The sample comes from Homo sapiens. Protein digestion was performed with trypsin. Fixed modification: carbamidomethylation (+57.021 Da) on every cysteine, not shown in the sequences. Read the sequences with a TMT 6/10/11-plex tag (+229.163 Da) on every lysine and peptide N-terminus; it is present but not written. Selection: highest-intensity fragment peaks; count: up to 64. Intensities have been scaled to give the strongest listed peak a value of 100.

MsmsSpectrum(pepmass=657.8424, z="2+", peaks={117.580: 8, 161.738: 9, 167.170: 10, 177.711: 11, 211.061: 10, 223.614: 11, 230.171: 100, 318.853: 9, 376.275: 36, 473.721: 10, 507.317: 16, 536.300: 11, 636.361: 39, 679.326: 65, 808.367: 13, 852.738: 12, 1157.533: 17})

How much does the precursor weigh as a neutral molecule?
It comes to 1313.670 Da, via (m/z − 1.00728) × 2.

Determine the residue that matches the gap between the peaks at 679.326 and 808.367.
Gap 129.041: glutamate (E), residue mass 129.043.

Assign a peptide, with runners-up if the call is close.
- GDNYEMK | probable, 90%

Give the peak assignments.
| m/z | ion |
|---|---|
| 230.171 | whole tag |
| 376.275 | y1 |
| 507.317 | y2 |
| 636.361 | y3 |
| 679.326 | b4 |
| 808.367 | b5 |